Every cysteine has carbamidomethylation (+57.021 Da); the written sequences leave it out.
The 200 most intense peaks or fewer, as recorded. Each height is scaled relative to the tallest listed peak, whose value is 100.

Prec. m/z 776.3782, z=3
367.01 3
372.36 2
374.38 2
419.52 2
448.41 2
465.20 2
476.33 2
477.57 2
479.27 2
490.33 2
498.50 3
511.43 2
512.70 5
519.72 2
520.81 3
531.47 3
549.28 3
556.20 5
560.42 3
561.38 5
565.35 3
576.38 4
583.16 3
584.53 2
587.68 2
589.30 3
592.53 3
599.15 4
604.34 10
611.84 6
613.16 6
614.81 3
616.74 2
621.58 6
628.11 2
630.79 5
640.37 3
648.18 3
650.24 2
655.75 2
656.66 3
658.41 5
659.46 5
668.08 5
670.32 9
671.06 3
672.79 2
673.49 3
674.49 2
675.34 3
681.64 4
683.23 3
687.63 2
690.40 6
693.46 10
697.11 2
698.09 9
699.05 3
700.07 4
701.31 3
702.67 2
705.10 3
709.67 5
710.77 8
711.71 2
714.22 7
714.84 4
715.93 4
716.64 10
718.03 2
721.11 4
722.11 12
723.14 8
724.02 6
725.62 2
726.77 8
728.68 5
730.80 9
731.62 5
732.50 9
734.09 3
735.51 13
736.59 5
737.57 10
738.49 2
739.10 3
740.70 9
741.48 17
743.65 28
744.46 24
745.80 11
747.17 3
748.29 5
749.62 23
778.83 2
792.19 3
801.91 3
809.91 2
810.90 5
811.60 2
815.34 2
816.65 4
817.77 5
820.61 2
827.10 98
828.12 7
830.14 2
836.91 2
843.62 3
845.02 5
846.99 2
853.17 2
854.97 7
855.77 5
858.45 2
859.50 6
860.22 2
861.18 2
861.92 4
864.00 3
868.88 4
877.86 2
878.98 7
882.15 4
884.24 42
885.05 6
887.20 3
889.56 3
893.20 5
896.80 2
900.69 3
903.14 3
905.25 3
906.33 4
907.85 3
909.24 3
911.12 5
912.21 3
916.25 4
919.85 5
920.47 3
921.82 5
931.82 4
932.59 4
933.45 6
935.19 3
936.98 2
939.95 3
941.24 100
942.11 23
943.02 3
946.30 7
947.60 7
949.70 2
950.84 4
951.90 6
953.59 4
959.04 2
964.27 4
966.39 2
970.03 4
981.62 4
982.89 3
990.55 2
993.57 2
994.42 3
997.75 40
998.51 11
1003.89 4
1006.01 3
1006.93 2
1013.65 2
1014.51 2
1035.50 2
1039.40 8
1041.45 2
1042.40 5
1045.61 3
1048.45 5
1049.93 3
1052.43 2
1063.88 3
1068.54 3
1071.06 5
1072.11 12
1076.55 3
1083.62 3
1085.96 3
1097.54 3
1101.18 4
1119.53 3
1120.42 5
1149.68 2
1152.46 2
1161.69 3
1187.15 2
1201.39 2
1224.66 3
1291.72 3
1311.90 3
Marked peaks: 604.34 is y5 | 732.50 is y6 +K | 1224.66 is y10 | 670.32 is y11^2+ +D | 827.10 is y14^2+ +PSE | 884.24 is y15^2+ +N | 941.24 is y16^2+ +N | 997.75 is y17^2+ +I | 743.65 is y19^3+ +SM[+15.9949] | 675.34 is b6 | 859.50 is b8 +PS
ID: VSM[+15.9949]INNPSEDISYEKTQISR - 0.99
Modifications: oxidation on M3
Precursor error: +0.7 ppm
Intensity explained: 30%
Cleavages seen: 10 of 19
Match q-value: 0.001
Taxon: Bos taurus
Measured neutral mass: 2326.113 Da
Order not shown by the fragments: S2-M3, P7-S8, I11-E14, T16-R20

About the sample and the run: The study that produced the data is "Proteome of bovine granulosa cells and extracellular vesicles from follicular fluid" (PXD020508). The analysed material came from Bos taurus. Conditions of this sample: material: granulosa cells; setting: small antral follicles 3-6 mm; extract: SDS-PAGE 10 bands, in-gel trypsin digest. Digestion enzyme: trypsin. Analysis was carried out on LTQ Orbitrap Velos. Fragments were measured at unit resolution, so match them within 0.5 m/z.